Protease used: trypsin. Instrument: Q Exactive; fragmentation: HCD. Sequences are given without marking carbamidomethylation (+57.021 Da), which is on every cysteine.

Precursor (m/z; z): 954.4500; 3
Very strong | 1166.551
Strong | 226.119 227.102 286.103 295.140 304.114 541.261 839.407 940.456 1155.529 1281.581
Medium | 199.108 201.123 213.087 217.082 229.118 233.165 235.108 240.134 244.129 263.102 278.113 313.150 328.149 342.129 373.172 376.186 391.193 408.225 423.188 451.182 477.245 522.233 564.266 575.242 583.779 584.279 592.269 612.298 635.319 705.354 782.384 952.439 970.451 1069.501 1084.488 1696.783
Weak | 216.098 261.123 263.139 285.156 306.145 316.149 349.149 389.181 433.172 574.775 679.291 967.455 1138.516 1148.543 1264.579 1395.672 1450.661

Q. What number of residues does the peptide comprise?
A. It contains 26 residues.

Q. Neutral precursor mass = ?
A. The neutral mass is 2860.328 Da, from (m/z − 1.00728) × 3.

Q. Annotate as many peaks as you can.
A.
391.193 y3 +SER
522.233 y4 +M
635.319 y5 +L
782.384 y6 +F
839.407 y7 +G
940.456 y8 +T
1069.501 y9 +E
1166.551 y10 +P
583.779 y10++
1281.581 y11 +D
304.114 b3 +STD
451.182 b4 +F
564.266 b5 +I
679.291 b6 +D
970.451 b8 +KY
1084.488 b9 +N
1155.529 b10 +A
1148.543 y10-H2O
574.775 y10-H2O++
286.103 b3-H2O
433.172 b4-H2O
952.439 b8-H2O
423.188 a4
199.108 internal PE-CO
201.123 internal SI
213.087 internal DP
216.098 internal AGS
217.082 internal TD
226.119 internal PAG
227.102 internal PE
229.118 internal ID
235.108 internal DF-CO
240.134 internal APA
244.129 internal DK
263.102 internal DF
278.113 internal YN
306.145 internal TGF
313.150 internal PAGS
316.149 internal SID
328.149 internal PET
342.129 internal DPE
349.149 internal YNA
373.172 internal GSID
376.186 internal DFI
477.245 internal KYNA
541.261 internal PAGSID
584.279 y10++ M+1

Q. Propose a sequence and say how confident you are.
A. STDFIDKYNAPAGSIDPETGFLMSER, almost certain